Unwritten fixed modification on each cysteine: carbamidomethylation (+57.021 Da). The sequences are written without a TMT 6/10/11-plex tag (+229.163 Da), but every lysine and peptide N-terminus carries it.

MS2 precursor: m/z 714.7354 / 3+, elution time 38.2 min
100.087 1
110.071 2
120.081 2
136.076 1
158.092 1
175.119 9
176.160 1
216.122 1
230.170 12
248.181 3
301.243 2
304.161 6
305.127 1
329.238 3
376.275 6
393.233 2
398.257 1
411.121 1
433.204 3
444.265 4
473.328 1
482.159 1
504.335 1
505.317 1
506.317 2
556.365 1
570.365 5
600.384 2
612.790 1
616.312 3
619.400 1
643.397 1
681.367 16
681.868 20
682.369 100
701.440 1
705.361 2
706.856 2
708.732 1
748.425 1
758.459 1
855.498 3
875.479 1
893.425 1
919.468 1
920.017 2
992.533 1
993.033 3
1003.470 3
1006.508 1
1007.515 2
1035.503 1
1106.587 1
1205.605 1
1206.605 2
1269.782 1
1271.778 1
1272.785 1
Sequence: YILYKPGSLTDEER
Match probability: 0.99
Modified residues: only the fixed ones; Chemical formula: C92[13C]8H158N20[15N]2O29; Calculated mass: 2141.1774 Da; From protein: HD domain-containing protein (DQK91_13800, A0A6P1ZEQ1); Species: Oceanidesulfovibrio marinus; Order not shown by the fragments: Y4-K5, P6-D11
Peak labels: 175.119 -> y1+ +R, 304.161 -> y2+ +E, 433.204 -> y3+ +E, 1003.470 -> y9+, 875.479 -> y13++, 393.233 -> b1+ +Y, 506.317 -> b2+ +I, 619.400 -> b3+ +L, 570.365 -> b5++ +YK, 855.498 -> b11++, 920.017 -> b12++ +E, 158.092 -> y1-NH3+, 708.732 -> prec-H2O+++, 136.076 -> Y immonium, 230.170 -> whole tag

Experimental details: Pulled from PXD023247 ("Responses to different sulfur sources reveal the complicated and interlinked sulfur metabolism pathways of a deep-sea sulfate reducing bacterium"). Organism: Oceanidesulfovibrio marinus. Experimental condition: run type: fraction series; strain: CS1; material: cells. Digestion of the proteins employed trypsin. MS/MS on Q Exactive Plus, fragmentation by HCD.